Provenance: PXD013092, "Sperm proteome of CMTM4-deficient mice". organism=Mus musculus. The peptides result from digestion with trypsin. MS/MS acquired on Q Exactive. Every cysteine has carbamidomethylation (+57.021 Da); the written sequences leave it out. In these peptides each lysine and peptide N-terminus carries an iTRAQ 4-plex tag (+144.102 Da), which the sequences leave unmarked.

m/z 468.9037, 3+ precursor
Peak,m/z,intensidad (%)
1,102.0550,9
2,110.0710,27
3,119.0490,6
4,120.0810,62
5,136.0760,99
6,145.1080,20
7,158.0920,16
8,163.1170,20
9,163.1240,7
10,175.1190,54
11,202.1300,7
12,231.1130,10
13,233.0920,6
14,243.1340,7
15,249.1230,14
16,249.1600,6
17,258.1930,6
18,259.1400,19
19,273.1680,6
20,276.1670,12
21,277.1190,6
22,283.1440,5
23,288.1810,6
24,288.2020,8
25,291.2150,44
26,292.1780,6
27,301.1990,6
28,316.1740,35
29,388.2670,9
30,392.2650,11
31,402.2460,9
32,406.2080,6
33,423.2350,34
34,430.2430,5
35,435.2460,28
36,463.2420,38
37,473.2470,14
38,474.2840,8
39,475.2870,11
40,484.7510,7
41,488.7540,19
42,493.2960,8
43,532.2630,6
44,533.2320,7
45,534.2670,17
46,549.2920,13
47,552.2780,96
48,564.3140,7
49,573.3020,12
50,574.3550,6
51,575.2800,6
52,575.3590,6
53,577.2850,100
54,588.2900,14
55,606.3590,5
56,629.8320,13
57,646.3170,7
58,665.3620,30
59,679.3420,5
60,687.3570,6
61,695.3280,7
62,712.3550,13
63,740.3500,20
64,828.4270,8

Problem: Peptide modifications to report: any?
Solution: No modifications to list.

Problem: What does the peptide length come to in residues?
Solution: Number of residues: 10.

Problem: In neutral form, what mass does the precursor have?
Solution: It comes to 1403.689 Da, via (m/z − 1.00728) × 3.

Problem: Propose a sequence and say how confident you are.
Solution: GNFNYIEFTR [0.99]

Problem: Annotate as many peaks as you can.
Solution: 577.2850 = b4; 136.0760 = imm(Y); 552.2780 = y4; 120.0810 = imm(F); 175.1190 = y1; 463.2420 = b3; 316.1740 = b2; 423.2350 = y3; 665.3620 = y5; 435.2460 = a3; 145.1080 = intact tag; 740.3500 = b5; 259.1400 = y2-NH3; 534.2670 = y4-H2O; 158.0920 = y1-NH3; 249.1230 = int(FT); 712.3550 = a5; 549.2920 = a4; 276.1670 = y2; 231.1130 = int(FT-H2O); 102.0550 = imm(E); 828.4270 = y6; 243.1340 = int(IE); 202.1300 = b1; 406.2080 = y3-NH3; 288.1810 = a2; 277.1190 = int(EF)